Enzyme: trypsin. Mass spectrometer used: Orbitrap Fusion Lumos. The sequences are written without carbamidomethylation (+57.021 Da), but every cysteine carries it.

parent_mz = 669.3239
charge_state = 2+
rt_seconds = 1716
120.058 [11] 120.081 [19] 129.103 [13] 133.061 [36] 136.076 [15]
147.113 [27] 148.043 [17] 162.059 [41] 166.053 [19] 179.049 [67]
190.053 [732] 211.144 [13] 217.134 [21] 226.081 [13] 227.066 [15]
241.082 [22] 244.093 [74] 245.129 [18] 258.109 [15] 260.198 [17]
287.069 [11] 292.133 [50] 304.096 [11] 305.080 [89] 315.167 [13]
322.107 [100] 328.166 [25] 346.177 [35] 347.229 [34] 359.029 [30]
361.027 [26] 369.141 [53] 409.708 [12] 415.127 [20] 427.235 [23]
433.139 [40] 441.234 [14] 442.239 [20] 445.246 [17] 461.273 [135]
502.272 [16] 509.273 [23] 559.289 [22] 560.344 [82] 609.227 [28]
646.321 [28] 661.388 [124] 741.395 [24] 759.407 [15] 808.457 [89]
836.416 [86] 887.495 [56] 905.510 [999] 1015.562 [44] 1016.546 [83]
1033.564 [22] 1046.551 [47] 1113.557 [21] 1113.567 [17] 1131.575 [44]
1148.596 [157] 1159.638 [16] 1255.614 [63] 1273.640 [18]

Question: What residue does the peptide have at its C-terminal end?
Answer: Residue: lysine (K).

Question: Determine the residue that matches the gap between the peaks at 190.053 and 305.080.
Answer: Observed difference: 115.027. Matching residue: aspartate (D). Residue mass: 115.027.

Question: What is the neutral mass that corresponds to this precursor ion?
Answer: The m/z less the proton mass (1.00728), all multiplied by 2, is 1336.633 Da.

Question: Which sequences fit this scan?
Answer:
  [+42.0106]-M[+15.9949]DQPFTVNSLK	very high, 99%

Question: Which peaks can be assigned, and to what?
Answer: {"y8": 905.510, "b1": 190.053, "y10": 1148.596, "y4": 461.273, "y6": 661.388, "y7": 808.457, "b2": 305.080, "y9-17": 1016.546, "y5": 560.344, "int DQ": 244.093, "y8-18": 887.495, "b3-64": 369.141, "y9-18": 1015.562, "y10-17": 1131.575, "a1": 162.059, "b3": 433.139, "int PFT": 346.177, "y3": 347.229, "int PFTVNS": 646.321, "y1": 147.113, "int PFT-18": 328.166, "b2-64": 241.082, "int PFTVN": 559.289, "y9": 1033.564, "int PF-28": 217.134, "b3-18": 415.127, "F immonium": 120.081, "int PF": 245.129, "int PFTV": 445.246, "y2": 260.198, "int TVN": 315.167, "y1-18": 129.103, "b2-18": 287.069}